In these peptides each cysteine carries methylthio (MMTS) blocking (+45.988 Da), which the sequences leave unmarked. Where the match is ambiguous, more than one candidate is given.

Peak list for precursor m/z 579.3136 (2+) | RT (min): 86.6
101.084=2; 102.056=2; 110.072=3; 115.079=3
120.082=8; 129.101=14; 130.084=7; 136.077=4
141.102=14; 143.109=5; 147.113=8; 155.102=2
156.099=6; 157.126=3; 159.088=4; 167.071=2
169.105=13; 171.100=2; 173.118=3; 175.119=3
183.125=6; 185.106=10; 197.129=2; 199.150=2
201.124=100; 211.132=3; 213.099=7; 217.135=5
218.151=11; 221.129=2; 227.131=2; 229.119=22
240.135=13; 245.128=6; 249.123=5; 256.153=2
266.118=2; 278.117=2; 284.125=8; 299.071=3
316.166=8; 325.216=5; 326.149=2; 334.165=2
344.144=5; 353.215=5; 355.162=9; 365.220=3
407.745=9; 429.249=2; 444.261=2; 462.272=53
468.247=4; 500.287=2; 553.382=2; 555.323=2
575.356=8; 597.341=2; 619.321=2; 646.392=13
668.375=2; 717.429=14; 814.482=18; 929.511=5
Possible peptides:
#1 DIDPAALPFAK	almost certain, 99%
Theoretical neutral mass: 1156.6128 Da | Mass error: -0.2 ppm | Cleavages seen: 9 of 10 | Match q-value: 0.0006 | Residues whose order the peaks leave open: D1-I2
Fragment matches:
a2	201.124
y4	462.272
b2	229.119
y8	814.482
y1-H2O	129.101
y7	717.429
y6	646.392
int PAA	240.135
y2	218.151
int DPAA	355.162
y8++	407.745
int DPA	284.125
y1	147.113
int PFA	316.166
y5	575.356
imm F	120.082
int PF	245.128
int PAAL	353.215
y9	929.511
int PF-CO	217.135
b3	344.144
y3	365.220
y4-H2O	444.261
int PAALPF	597.341
int ALPF	429.249

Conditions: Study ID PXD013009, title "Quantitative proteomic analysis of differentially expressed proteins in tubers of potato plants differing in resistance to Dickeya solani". Material from Solanum tuberosum was analysed. Sample conditions: material: tuber tissue. Proteolysis: trypsin. Run on Q Exactive.